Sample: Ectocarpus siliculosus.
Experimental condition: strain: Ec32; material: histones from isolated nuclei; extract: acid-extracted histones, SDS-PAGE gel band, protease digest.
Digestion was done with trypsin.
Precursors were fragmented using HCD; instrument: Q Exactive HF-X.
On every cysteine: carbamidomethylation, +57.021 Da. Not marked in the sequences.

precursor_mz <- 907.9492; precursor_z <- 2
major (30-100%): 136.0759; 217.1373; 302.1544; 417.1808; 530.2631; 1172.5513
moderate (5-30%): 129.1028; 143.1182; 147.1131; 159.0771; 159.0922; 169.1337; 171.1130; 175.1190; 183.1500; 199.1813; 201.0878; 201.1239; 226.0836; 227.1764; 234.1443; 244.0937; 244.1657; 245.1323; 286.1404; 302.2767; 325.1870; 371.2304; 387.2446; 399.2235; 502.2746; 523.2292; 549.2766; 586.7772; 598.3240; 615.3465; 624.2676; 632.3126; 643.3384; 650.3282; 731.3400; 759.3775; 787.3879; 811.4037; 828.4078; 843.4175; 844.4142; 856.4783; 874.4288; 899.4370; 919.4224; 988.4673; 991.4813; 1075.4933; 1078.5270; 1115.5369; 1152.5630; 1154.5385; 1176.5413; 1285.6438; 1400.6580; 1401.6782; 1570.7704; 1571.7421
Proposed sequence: IMGLDLPSGGHLTHGFY (almost certain, 99%)
Molecular formula: C83H123N21O23S; Monoisotopic mass: 1813.8821 Da; Error: +0.9 ppm; Intensity explained: 58%; Cleavages seen: 11 of 16; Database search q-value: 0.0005; From protein: Serine hydroxymethyltransferase (SHMT2, D8LFD6); Location: 128-144; Protein's organism: Ectocarpus siliculosus; Termini: one end was not made by the enzyme
Explained peaks:
* 523.2292 = y4
* 624.2676 = y5 +T
* 874.4288 = y7 +HL
* 988.4673 = y9 +GG
* 1075.4933 = y10 +S
* 1172.5513 = y11 +P
* 586.7772 = y11++
* 1285.6438 = y12 +L
* 1400.6580 = y13 +D
* 1570.7704 = y15 +GL
* 245.1323 = b2 +IM
* 302.1544 = b3 +G
* 530.2631 = b5 +LD
* 643.3384 = b6 +L
* 1078.5270 = b11
* 1154.5385 = y11-H2O
* 217.1373 = a2
* 899.4370 = precursor-NH3++
* 143.1182 = GL-CO internal
* 171.1130 = GL internal
* 286.1404 = GLD internal
* 399.2235 = GLDL internal
* 417.1808 = MGLD internal
* 549.2766 = PSGGHL internal
* 136.0759 = imm. Y